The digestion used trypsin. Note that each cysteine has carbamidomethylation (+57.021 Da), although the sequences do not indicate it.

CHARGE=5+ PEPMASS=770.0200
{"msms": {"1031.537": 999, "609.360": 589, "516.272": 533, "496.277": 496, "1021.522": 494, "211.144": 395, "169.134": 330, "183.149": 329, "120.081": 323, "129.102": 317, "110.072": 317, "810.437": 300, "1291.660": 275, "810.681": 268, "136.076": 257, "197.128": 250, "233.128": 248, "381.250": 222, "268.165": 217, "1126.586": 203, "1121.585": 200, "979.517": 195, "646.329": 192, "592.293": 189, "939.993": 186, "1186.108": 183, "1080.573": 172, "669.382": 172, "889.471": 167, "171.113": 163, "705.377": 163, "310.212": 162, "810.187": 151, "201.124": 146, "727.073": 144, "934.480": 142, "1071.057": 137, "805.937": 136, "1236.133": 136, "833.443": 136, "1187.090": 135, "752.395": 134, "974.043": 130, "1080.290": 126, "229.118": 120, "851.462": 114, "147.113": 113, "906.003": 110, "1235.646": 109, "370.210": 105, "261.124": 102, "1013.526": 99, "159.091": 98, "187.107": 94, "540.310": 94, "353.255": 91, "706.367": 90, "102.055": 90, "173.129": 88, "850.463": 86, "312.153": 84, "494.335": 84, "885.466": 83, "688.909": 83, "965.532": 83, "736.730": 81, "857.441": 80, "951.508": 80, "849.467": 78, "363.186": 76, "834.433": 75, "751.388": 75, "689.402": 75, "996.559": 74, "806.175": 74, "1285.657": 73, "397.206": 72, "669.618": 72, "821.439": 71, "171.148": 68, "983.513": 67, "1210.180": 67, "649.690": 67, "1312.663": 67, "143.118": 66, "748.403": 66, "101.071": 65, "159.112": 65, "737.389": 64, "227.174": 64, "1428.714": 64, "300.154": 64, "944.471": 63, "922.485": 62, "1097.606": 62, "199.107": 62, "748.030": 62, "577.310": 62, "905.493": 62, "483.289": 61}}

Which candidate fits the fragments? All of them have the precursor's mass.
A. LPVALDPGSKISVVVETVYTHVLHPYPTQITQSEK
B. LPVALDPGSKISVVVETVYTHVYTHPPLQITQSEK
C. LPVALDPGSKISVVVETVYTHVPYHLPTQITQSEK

Answer: A
A count of matched b and y ions gives 25 for A, 19 for B and 22 for C.

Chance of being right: 99%
Matched peaks: {"147.113": "y1", "363.186": "y3", "592.293": "y5", "705.377": "y6", "833.443": "y7", "934.480": "y8", "1031.537": "y9", "516.272": "y9 2+", "1291.660": "y11", "646.329": "y11 2+", "1428.714": "y12", "889.471": "y15 2+", "939.993": "y16 2+", "1021.522": "y17 2+", "1071.057": "y18 2+", "1121.585": "y19 2+", "1186.108": "y20 2+", "1235.646": "y21 2+", "211.144": "b2", "310.212": "b3", "381.250": "b4", "494.335": "b5", "609.360": "b6", "850.463": "b9", "688.909": "b14 2+", "129.102": "y1-H2O", "1013.526": "y9-H2O", "183.149": "a2", "353.255": "a4", "143.118": "VA-CO internal", "159.112": "SV-CO internal", "169.134": "PV-CO internal", "171.113": "VA internal", "173.129": "IS-CO internal", "187.107": "SV internal", "197.128": "PV internal", "199.107": "PT internal", "201.124": "IS internal", "229.118": "LD internal", "233.128": "PY-CO internal", "261.124": "PY internal", "268.165": "PVA internal", "300.154": "ALD internal", "370.210": "PGSK internal", "397.206": "ALDP internal", "496.277": "PVALD internal", "101.071": "imm(Q)", "102.055": "imm(E)", "110.072": "imm(H)", "136.076": "imm(Y)"}